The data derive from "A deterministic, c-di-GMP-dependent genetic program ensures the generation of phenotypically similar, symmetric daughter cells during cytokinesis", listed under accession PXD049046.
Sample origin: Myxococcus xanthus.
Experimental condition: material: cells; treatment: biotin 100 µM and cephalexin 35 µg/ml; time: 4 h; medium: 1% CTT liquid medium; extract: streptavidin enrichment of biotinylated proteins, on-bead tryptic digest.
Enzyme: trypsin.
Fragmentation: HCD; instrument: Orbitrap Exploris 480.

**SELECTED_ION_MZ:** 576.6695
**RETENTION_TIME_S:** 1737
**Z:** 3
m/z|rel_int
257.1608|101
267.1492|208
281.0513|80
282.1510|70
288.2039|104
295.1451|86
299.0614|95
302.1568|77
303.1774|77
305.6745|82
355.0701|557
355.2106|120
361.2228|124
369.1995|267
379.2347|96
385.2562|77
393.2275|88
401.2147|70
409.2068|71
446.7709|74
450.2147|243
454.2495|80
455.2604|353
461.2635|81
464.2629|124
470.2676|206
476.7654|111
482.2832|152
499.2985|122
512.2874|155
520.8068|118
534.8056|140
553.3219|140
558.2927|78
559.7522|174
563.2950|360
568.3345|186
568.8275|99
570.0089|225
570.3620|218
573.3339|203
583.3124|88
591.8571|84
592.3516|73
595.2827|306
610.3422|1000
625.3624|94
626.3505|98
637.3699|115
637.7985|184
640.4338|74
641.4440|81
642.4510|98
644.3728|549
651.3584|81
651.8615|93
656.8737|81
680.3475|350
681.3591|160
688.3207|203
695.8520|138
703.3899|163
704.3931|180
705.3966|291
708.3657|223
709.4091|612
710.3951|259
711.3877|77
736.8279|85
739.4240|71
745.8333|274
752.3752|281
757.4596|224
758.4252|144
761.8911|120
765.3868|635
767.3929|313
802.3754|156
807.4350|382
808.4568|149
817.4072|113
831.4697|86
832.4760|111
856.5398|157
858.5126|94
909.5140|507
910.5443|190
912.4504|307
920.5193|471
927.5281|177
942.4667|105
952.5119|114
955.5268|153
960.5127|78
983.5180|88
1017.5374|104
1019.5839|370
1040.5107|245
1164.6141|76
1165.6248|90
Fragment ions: 369.1995 = y3 +GHR, 482.2832 = y4 +L, 553.3219 = y5 +A, 610.3422 = y6 +G, 305.6745 = y6²⁺, 709.4091 = y7 +V, 355.2106 = y7²⁺, 651.3584 = y13²⁺, 758.4252 = y15²⁺ +TL, 807.4350 = b8, 920.5193 = b9 +I, 1019.5839 = b10 +V, 651.8615 = y13²⁺ M+1
Putative IDs: {"LVTLHAGDIVVGALGHR": "high, 99%"}
Monoisotopic mass: 1726.9842 Da | Bonds covered: 9 of 16 | Neutral mass: 1726.987 Da | Order not fixed by the main ion series: L1-V2, T3-L4, H5-D8, G15-R17
Likely co-fragmented peptide: KLGTGLFGGEGFIM(ox)QR, 3+, precursor 576.30. Ions: 303.1774 = y2, 450.2147 = y3, 563.2950 = y4, 570.3620 = b6, 831.4697 = b9, 960.5127 = b10, 1017.5374 = b11